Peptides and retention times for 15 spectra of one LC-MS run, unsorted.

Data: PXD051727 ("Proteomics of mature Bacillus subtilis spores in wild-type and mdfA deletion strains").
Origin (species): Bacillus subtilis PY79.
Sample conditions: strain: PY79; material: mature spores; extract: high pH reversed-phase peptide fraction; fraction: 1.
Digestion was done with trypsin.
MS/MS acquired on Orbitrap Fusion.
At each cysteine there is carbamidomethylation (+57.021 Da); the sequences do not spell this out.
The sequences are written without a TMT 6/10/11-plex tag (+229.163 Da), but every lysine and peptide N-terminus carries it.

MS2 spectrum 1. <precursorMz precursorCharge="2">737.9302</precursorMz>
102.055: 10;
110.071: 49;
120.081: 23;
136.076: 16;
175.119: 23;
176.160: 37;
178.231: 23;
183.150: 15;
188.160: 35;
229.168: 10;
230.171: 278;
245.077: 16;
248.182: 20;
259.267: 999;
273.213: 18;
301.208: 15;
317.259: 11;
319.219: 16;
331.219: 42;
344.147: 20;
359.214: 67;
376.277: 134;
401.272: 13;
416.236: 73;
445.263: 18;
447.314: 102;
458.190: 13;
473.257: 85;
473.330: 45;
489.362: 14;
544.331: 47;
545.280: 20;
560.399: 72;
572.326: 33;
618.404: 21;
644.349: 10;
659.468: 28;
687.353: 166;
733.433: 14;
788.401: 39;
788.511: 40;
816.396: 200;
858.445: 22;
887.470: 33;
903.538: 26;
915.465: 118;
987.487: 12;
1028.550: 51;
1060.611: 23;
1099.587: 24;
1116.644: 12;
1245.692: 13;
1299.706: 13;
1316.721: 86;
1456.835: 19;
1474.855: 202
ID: ENVDEVIAK, 0.99
Peak labels:
m/z 102.055: E immonium
m/z 230.171: cleaved tag
m/z 331.219: a1
m/z 344.147: internal-VDE
m/z 359.214: b1
m/z 376.277: y1
m/z 445.263: a2
m/z 447.314: y2
m/z 458.190: internal-NVDE
m/z 473.257: b2
m/z 544.331: a3
m/z 560.399: y3
m/z 572.326: b3
m/z 659.468: y4
m/z 687.353: b4
m/z 788.401: a5
m/z 788.511: y5
m/z 816.396: b5
m/z 887.470: a6
m/z 903.538: y6
m/z 915.465: b6
m/z 1028.550: b7
m/z 1099.587: b8
m/z 1116.644: y8
m/z 1474.855: precursor
RT: 48.7 min

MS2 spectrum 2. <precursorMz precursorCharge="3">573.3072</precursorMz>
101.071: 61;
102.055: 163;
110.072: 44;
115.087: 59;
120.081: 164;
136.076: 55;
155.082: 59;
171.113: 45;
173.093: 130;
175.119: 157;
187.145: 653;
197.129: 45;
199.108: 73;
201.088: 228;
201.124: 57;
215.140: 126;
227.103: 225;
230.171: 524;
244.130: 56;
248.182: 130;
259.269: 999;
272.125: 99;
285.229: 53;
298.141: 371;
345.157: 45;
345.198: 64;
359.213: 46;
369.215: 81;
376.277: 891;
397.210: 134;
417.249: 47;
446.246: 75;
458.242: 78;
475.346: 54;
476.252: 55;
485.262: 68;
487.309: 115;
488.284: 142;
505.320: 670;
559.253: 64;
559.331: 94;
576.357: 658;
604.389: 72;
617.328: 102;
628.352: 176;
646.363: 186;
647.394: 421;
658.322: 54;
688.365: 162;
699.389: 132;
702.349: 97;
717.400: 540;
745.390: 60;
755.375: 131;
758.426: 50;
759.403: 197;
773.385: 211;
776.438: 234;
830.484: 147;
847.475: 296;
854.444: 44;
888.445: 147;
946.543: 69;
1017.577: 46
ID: ESLSALEAAEAIER, 0.99
Peak labels:
m/z 102.055: E immonium
m/z 175.119: y1
m/z 230.171: cleaved tag
m/z 272.125: internal-EAA
m/z 359.213: b1
m/z 417.249: y3
m/z 446.246: b2
m/z 488.284: y4
m/z 559.331: b3
m/z 617.328: y5
m/z 628.352: b4-H2O
m/z 646.363: b4
m/z 688.365: y6
m/z 699.389: b5-H2O
m/z 717.400: b5
m/z 759.403: y7
m/z 830.484: b6
m/z 888.445: y8
RT: 68.2 min

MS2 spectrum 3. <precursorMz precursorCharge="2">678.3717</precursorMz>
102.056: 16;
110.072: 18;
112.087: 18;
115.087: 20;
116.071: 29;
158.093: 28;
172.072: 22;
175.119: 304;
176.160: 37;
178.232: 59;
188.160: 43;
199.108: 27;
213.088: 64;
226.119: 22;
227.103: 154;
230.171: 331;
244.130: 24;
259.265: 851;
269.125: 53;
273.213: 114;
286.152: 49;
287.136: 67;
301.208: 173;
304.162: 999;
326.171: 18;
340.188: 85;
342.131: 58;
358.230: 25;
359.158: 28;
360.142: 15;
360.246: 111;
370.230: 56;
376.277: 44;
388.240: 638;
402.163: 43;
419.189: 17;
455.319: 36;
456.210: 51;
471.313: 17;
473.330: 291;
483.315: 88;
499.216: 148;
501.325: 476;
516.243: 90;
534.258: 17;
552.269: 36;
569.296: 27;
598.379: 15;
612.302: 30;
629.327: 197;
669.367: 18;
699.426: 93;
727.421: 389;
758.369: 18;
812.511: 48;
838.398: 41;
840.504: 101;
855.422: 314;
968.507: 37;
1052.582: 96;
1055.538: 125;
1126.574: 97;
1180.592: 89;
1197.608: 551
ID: ASIPELPDER, 0.99
Peak labels:
m/z 102.056: E immonium
m/z 112.087: R-NH3 immonium
m/z 158.093: y1-NH3
m/z 175.119: y1
m/z 199.108: internal-PE-CO
m/z 213.088: internal-PD
m/z 227.103: internal-PE
m/z 230.171: cleaved tag
m/z 273.213: a1
m/z 286.152: y2-H2O
m/z 287.136: y2-NH3
m/z 301.208: b1
m/z 304.162: y2
m/z 326.171: internal-LPD
m/z 340.188: internal-IPE
m/z 342.131: internal-PDE
m/z 360.246: a2
m/z 370.230: b2-H2O
m/z 388.240: b2
m/z 402.163: y3-NH3
m/z 419.189: y3
m/z 473.330: a3
m/z 483.315: b3-H2O
m/z 499.216: y4-NH3
m/z 501.325: b3
m/z 516.243: y4
m/z 552.269: internal-PELPD
m/z 598.379: b4
m/z 612.302: y5-NH3
m/z 629.327: y5
m/z 669.367: precursor-H2O 2+
m/z 699.426: a5
m/z 727.421: b5
m/z 758.369: y6
m/z 812.511: a6
m/z 838.398: y7-NH3
m/z 840.504: b6
m/z 855.422: y7
m/z 968.507: y8
m/z 1052.582: b8
m/z 1055.538: y9
RT: 50.9 min

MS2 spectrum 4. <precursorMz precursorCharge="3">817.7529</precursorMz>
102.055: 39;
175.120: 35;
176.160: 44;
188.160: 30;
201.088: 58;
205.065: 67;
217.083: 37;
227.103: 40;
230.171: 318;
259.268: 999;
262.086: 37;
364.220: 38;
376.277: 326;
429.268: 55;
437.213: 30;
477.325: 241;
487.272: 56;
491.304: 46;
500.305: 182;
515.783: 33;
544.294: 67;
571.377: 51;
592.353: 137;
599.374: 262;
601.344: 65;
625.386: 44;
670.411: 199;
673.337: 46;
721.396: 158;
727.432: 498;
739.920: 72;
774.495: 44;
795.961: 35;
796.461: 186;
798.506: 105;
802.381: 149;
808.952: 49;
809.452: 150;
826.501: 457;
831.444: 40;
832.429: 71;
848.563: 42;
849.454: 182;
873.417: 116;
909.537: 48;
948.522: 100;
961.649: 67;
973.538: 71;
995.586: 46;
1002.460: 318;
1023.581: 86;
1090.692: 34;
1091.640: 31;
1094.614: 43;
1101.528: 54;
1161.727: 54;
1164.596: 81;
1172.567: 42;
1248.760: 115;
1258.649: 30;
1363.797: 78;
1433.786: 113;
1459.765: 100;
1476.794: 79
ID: AQAVAGVM(ox)GGAESEVQEDTK, 0.99
Peak labels:
m/z 102.055: E immonium
m/z 201.088: internal-AE
m/z 205.065: internal-M(ox)G
m/z 217.083: internal-ES
m/z 230.171: cleaved tag
m/z 262.086: internal-M(ox)GG
m/z 376.277: y1
m/z 429.268: b2
m/z 477.325: y2
m/z 500.305: b3
m/z 571.377: a4
m/z 592.353: y3
m/z 599.374: b4
m/z 670.411: b5
m/z 721.396: y4
m/z 727.432: b6
m/z 798.506: a7
m/z 826.501: b7
m/z 831.444: y5-H2O
m/z 832.429: y5-NH3
m/z 849.454: y5
m/z 909.537: b8-CH4SO
m/z 948.522: y6
m/z 973.538: b8
m/z 1023.581: b10-CH4SO
m/z 1094.614: b11-CH4SO
m/z 1164.596: y8
RT: 44.9 min

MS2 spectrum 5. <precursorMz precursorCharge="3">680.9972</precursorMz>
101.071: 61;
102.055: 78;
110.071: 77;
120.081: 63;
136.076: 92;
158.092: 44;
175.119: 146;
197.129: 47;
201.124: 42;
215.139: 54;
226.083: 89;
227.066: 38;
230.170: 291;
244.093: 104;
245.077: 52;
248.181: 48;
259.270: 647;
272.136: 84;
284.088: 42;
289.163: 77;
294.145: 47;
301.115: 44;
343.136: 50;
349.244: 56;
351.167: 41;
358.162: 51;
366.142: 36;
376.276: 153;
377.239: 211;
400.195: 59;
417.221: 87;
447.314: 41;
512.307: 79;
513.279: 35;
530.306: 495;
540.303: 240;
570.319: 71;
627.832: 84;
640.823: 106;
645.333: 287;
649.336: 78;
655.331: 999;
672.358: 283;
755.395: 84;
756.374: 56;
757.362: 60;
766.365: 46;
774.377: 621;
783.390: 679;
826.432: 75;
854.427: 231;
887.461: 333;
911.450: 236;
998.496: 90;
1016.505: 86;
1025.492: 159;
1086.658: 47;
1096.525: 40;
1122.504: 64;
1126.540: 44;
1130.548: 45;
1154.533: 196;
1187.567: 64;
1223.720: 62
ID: FYDQAGNEIEDLQNR, 0.99
Peak labels:
m/z 101.071: Q immonium
m/z 102.055: E immonium
m/z 120.081: F immonium
m/z 136.076: Y immonium
m/z 158.092: y1-NH3
m/z 175.119: y1
m/z 227.066: internal-ED-H2O
m/z 230.170: cleaved tag
m/z 244.093: internal-DQ
m/z 245.077: internal-ED
m/z 272.136: y2-NH3
m/z 289.163: y2
m/z 301.115: internal-GNE
m/z 349.244: a1
m/z 358.162: internal-IED
m/z 377.239: b1
m/z 400.195: y3-NH3
m/z 417.221: y3
m/z 512.307: a2
m/z 513.279: y4-NH3
m/z 530.306: y4
m/z 540.303: b2
m/z 645.333: y5
m/z 655.331: b3
m/z 755.395: a4
m/z 766.365: b4-NH3
m/z 774.377: y6
m/z 783.390: b4
m/z 826.432: a5
m/z 854.427: b5
m/z 887.461: y7
m/z 911.450: b6
m/z 998.496: y8-H2O
m/z 1016.505: y8
m/z 1025.492: b7
m/z 1126.540: a8
m/z 1130.548: y9
m/z 1154.533: b8
m/z 1187.567: y10
RT: 62.2 min

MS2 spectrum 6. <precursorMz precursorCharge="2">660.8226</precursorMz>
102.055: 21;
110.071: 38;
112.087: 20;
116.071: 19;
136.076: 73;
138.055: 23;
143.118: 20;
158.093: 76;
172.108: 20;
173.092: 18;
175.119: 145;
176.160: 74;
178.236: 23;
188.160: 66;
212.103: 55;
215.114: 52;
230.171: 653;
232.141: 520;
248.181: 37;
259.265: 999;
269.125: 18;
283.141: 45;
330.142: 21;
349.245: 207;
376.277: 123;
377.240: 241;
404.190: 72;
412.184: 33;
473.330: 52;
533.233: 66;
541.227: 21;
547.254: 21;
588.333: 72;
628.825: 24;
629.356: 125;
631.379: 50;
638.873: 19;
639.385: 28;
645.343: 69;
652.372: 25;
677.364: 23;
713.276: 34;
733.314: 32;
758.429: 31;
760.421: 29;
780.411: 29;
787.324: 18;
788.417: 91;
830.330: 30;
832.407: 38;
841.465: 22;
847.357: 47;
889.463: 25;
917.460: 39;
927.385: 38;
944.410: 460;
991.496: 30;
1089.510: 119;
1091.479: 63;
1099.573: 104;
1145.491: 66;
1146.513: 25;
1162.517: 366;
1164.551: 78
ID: FPNAEEGDGR, 0.99
Peak labels:
m/z 102.055: E immonium
m/z 112.087: R-NH3 immonium
m/z 158.093: y1-NH3
m/z 175.119: y1
m/z 215.114: y2-NH3
m/z 230.171: cleaved tag
m/z 232.141: y2
m/z 283.141: internal-PNA
m/z 330.142: y3-NH3
m/z 349.245: a1
m/z 377.240: b1
m/z 404.190: y4
m/z 412.184: internal-PNAE
m/z 533.233: y5
m/z 541.227: internal-PNAEE
m/z 588.333: b3
m/z 733.314: y7
m/z 760.421: a5
m/z 788.417: b5
m/z 830.330: y8-NH3
m/z 847.357: y8
m/z 889.463: a6
m/z 917.460: b6
m/z 927.385: y9-NH3
m/z 944.410: y9
m/z 1089.510: b8
RT: 31.0 min

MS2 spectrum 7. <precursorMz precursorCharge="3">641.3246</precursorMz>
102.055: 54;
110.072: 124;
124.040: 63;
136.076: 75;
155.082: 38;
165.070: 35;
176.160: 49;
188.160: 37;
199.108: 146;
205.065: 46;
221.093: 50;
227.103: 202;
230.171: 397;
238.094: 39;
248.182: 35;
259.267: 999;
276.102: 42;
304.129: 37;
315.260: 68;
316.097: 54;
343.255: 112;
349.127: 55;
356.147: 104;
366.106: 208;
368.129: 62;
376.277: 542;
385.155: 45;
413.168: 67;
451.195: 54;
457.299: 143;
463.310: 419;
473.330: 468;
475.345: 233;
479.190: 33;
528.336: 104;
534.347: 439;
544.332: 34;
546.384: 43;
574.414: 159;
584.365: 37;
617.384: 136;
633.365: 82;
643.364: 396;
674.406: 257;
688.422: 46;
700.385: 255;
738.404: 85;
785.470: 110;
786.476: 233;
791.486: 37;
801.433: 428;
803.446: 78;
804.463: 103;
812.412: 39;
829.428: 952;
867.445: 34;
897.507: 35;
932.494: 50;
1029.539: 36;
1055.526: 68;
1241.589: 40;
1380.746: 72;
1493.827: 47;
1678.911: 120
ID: INADGEPEEGM(ox)ASK, 0.99
Peak labels:
m/z 102.055: E immonium
m/z 230.171: cleaved tag
m/z 276.102: internal-GM(ox)A
m/z 315.260: a1
m/z 343.255: b1
m/z 356.147: internal-EPE
m/z 376.277: y1
m/z 413.168: internal-GEPE
m/z 457.299: b2
m/z 463.310: y2
m/z 528.336: b3
m/z 534.347: y3
m/z 617.384: y4-CH4SO
m/z 643.364: b4
m/z 674.406: y5-CH4SO
m/z 700.385: b5
m/z 738.404: y5
m/z 801.433: a6
m/z 803.446: y6-CH4SO
m/z 829.428: b6
m/z 867.445: y6
m/z 932.494: y7-CH4SO
m/z 1029.539: y8-CH4SO
m/z 1055.526: b8
m/z 1241.589: b10
RT: 33.7 min

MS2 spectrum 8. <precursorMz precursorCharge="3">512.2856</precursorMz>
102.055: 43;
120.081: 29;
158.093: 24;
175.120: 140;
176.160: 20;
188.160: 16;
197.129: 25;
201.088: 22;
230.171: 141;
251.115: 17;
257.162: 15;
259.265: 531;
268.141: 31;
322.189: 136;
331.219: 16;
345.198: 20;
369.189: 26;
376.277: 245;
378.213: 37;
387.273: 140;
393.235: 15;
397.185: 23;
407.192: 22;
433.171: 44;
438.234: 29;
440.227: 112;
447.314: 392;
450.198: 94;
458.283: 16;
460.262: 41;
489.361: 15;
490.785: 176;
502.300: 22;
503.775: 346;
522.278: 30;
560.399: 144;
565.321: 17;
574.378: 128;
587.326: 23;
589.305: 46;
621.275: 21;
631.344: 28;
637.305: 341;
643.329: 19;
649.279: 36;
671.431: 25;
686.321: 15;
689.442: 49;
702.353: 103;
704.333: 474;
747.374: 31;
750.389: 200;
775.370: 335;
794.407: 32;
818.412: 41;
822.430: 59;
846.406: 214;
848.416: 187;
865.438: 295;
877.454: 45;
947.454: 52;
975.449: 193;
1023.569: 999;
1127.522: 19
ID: TEEDAAELAK, 0.99
Peak labels:
m/z 102.055: E immonium
m/z 230.171: cleaved tag
m/z 331.219: b1
m/z 376.277: y1
m/z 447.314: y2
m/z 460.262: b2
m/z 560.399: y3
m/z 589.305: b3
m/z 671.431: y4-H2O
m/z 686.321: b4-H2O
m/z 689.442: y4
m/z 704.333: b4
m/z 747.374: a5
m/z 775.370: b5
m/z 818.412: a6
m/z 846.406: b6
m/z 947.454: a7
m/z 975.449: b7
RT: 39.6 min

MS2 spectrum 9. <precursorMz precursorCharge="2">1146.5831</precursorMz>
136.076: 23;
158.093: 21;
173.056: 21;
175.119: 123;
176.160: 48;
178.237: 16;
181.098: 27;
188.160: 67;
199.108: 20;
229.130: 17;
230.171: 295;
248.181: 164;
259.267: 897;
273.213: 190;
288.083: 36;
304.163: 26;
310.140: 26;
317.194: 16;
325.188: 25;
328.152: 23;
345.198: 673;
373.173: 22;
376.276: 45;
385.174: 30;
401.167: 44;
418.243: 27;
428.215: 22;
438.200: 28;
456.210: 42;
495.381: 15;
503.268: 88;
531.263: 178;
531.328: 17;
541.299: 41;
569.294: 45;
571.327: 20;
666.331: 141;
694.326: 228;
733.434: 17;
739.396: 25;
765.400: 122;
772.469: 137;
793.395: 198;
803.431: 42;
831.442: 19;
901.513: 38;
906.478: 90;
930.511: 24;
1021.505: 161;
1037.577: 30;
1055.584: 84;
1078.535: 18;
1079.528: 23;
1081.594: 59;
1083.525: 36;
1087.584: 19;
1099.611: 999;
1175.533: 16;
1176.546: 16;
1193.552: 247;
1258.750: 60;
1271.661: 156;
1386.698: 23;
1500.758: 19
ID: DGEYVLDGDPTEGALLTAAR, 0.99
Peak labels:
m/z 136.076: Y immonium
m/z 158.093: y1-NH3
m/z 173.056: internal-DG
m/z 175.119: y1
m/z 181.098: internal-PT-H2O
m/z 199.108: internal-PT
m/z 229.130: y2-NH3
m/z 230.171: cleaved tag
m/z 288.083: internal-DGD
m/z 310.140: internal-PTE-H2O
m/z 317.194: y3
m/z 328.152: internal-PTE
m/z 345.198: b1
m/z 385.174: internal-PTEG
m/z 401.167: internal-LDGD
m/z 418.243: y4
m/z 456.210: internal-PTEGA
m/z 503.268: a3
m/z 531.263: b3
m/z 531.328: y5
m/z 569.294: internal-PTEGAL
m/z 666.331: a4
m/z 694.326: b4
m/z 765.400: a5
m/z 772.469: y8
m/z 793.395: b5
m/z 901.513: y9
m/z 906.478: b6
m/z 1021.505: b7
m/z 1078.535: b8
m/z 1081.594: y11-H2O
m/z 1099.611: y11
m/z 1193.552: b9
m/z 1271.661: y13
m/z 1386.698: y14
RT: 74.2 min

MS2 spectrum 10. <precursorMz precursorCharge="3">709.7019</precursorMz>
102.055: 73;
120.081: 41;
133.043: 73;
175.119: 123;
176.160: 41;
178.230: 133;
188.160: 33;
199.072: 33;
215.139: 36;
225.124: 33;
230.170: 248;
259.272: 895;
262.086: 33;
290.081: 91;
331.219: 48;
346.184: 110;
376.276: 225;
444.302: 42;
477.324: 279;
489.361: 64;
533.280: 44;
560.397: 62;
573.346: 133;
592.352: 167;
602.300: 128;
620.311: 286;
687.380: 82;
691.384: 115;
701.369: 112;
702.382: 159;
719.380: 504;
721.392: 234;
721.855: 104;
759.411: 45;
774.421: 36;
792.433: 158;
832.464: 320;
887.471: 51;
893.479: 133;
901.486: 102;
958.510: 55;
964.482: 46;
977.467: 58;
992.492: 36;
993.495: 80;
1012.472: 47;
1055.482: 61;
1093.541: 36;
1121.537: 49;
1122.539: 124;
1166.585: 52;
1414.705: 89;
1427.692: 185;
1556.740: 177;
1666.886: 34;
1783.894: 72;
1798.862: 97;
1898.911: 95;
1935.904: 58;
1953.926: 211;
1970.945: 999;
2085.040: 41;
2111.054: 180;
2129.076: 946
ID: DTSSVLCELTAEDTK, 0.98
Peak labels:
m/z 102.055: E immonium
m/z 133.043: C(cam) immonium
m/z 230.170: cleaved tag
m/z 376.276: y1
m/z 477.324: y2
m/z 533.280: b3
m/z 592.352: y3
m/z 602.300: b4-H2O
m/z 620.311: b4
m/z 691.384: a5
m/z 701.369: b5-H2O
m/z 719.380: b5
m/z 721.392: y4
m/z 774.421: y5-H2O
m/z 792.433: y5
m/z 832.464: b6
m/z 893.479: y6
m/z 992.492: b7
m/z 1093.541: a8
m/z 1121.537: b8
RT: 71.2 min

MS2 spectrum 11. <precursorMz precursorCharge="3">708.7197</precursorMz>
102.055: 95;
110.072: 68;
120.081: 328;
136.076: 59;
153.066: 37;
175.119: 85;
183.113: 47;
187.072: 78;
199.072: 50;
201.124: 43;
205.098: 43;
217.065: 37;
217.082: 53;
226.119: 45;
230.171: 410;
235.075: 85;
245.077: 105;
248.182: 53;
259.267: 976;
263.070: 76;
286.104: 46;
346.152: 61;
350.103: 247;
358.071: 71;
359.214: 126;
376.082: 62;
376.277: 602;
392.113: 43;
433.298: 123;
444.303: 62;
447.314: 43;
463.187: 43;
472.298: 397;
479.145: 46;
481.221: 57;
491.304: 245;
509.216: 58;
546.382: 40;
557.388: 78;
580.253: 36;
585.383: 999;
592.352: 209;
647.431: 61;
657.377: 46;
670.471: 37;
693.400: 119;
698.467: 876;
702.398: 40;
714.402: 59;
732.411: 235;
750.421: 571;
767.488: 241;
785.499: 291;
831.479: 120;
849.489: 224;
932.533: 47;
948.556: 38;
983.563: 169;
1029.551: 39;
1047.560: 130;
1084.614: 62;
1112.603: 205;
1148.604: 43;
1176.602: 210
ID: ELIISM(ox)DEVVGTTDK, 0.99
Peak labels:
m/z 102.055: E immonium
m/z 183.113: internal-IS-H2O
m/z 199.072: internal-TD-H2O
m/z 201.124: internal-IS
m/z 217.065: internal-SM(ox)-H2O
m/z 217.082: internal-TD
m/z 230.171: cleaved tag
m/z 235.075: internal-SM(ox)
m/z 245.077: internal-DE
m/z 263.070: internal-M(ox)D
m/z 350.103: internal-SM(ox)D
m/z 359.214: b1
m/z 376.277: y1
m/z 392.113: internal-M(ox)DE
m/z 444.303: a2
m/z 463.187: internal-ISM(ox)D
m/z 472.298: b2
m/z 479.145: internal-SM(ox)DE
m/z 491.304: y2
m/z 557.388: a3
m/z 585.383: b3
m/z 592.352: y3
m/z 670.471: a4
m/z 693.400: y4
m/z 698.467: b4
m/z 732.411: y5-H2O
m/z 750.421: y5
m/z 767.488: b5-H2O
m/z 785.499: b5
m/z 831.479: y6-H2O
m/z 849.489: y6
m/z 932.533: b6
m/z 948.556: y7
m/z 983.563: b7-CH4SO
m/z 1029.551: b7-H2O
m/z 1047.560: b7
m/z 1112.603: b8-CH4SO
m/z 1148.604: a8
m/z 1176.602: b8
RT: 67.2 min

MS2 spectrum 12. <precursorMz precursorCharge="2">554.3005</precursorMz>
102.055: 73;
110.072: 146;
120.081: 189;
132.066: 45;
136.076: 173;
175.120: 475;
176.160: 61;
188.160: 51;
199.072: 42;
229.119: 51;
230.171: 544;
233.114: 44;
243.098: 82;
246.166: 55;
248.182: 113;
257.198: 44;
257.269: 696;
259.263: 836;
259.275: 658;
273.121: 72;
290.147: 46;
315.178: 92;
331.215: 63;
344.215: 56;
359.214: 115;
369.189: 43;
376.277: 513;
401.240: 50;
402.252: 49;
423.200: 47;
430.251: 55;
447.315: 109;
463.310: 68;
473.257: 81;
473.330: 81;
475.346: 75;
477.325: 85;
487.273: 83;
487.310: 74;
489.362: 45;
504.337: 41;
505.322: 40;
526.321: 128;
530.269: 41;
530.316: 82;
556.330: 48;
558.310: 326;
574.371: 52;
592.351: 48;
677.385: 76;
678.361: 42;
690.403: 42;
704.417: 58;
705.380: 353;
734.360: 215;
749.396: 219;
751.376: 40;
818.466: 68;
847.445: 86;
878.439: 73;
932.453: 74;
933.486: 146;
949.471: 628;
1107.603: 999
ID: EAGAFIDR, 0.99
Peak labels:
m/z 102.055: E immonium
m/z 120.081: F immonium
m/z 175.120: y1
m/z 230.171: cleaved tag
m/z 273.121: y2-NH3
m/z 290.147: y2
m/z 331.215: a1
m/z 359.214: b1
m/z 402.252: a2
m/z 430.251: b2
m/z 487.273: b3
m/z 530.316: a4
m/z 558.310: b4
m/z 677.385: a5
m/z 678.361: y6
m/z 705.380: b5
m/z 749.396: y7
m/z 818.466: b6
m/z 933.486: b7
m/z 1107.603: precursor
RT: 35.5 min

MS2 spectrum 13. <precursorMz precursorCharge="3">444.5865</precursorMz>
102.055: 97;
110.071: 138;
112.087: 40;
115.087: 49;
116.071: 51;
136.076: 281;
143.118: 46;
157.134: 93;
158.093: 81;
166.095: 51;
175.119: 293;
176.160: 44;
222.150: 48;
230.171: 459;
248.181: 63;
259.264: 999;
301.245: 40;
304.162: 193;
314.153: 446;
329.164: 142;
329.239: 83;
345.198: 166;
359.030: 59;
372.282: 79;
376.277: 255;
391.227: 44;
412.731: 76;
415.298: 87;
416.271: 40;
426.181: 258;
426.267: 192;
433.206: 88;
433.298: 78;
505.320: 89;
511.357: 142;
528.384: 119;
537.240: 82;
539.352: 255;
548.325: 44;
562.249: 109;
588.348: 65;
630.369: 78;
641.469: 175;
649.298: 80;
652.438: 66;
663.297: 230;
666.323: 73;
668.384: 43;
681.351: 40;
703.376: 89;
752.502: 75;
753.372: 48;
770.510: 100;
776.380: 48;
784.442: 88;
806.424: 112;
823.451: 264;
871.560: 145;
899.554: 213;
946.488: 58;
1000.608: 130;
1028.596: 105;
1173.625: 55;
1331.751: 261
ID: RGLITEEER, 0.99
Peak labels:
m/z 102.055: E immonium
m/z 112.087: R-NH3 immonium
m/z 158.093: y1-NH3
m/z 175.119: y1
m/z 222.150: b2 2+
m/z 230.171: cleaved tag
m/z 304.162: y2
m/z 415.298: a2
m/z 426.267: b2-NH3
m/z 433.206: y3
m/z 528.384: a3
m/z 539.352: b3-NH3
m/z 562.249: y4
m/z 652.438: b4-NH3
m/z 663.297: y5
m/z 752.502: b5-H2O
m/z 770.510: b5
m/z 776.380: y6
m/z 871.560: a6
m/z 899.554: b6
m/z 946.488: y8
m/z 1000.608: a7
m/z 1028.596: b7
m/z 1331.751: precursor
RT: 24.0 min

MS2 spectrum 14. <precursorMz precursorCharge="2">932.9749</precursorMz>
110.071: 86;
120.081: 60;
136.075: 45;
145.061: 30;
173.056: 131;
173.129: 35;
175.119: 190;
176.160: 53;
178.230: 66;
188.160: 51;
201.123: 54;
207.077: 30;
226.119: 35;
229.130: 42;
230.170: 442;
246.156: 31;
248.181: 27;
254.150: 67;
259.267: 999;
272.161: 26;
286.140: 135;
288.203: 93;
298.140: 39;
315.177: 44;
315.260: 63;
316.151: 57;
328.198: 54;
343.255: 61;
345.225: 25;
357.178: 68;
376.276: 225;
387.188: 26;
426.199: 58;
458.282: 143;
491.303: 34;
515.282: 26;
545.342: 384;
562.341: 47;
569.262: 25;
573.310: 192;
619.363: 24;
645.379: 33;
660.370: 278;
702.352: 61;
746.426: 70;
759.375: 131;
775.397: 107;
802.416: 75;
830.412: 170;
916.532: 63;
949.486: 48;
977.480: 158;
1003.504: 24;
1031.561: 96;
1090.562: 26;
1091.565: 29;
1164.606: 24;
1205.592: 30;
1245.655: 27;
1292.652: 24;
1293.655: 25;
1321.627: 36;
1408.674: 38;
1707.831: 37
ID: LDDEGAFIDDSIVAR, 0.99
Peak labels:
m/z 120.081: F immonium
m/z 175.119: y1
m/z 229.130: y2-NH3
m/z 230.170: cleaved tag
m/z 246.156: y2
m/z 298.140: internal-DSI-H2O
m/z 315.260: a1
m/z 316.151: internal-DSI
m/z 328.198: y3-NH3
m/z 343.255: b1
m/z 345.225: y3
m/z 458.282: b2
m/z 545.342: y5
m/z 573.310: b3
m/z 660.370: y6
m/z 702.352: b4
m/z 759.375: b5
m/z 775.397: y7
m/z 802.416: a6
m/z 830.412: b6
m/z 949.486: a7
m/z 977.480: b7
m/z 1090.562: b8
m/z 1091.565: b8 isotope
m/z 1205.592: b9
m/z 1292.652: y12
m/z 1293.655: y12 isotope
RT: 69.8 min

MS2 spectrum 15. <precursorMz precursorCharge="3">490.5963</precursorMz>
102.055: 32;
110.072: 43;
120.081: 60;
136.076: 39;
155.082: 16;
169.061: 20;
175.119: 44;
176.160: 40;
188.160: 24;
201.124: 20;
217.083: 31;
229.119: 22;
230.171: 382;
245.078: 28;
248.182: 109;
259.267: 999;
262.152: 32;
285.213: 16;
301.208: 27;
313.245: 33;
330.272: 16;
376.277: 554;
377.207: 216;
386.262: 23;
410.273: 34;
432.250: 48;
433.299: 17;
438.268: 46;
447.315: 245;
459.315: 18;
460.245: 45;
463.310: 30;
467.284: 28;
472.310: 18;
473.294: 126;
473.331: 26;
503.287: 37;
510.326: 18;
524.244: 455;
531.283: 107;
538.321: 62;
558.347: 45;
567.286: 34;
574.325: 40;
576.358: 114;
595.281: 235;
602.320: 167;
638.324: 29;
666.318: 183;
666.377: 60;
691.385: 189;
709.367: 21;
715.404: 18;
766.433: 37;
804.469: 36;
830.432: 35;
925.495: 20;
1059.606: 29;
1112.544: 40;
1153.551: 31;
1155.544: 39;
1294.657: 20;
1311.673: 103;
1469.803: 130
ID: M(ox)M(ox)AAIDEAK, 0.99
Peak labels:
m/z 102.055: E immonium
m/z 230.171: cleaved tag
m/z 376.277: y1
m/z 377.207: b1
m/z 447.315: y2
m/z 460.245: b2-CH4SO
m/z 524.244: b2
m/z 531.283: b3-CH4SO
m/z 558.347: y3-H2O
m/z 567.286: a3
m/z 576.358: y3
m/z 595.281: b3
m/z 602.320: b4-CH4SO
m/z 638.324: a4
m/z 666.318: b4
m/z 691.385: y4
m/z 715.404: b5-CH4SO
m/z 804.469: y5
m/z 830.432: b6-CH4SO
RT: 30.3 min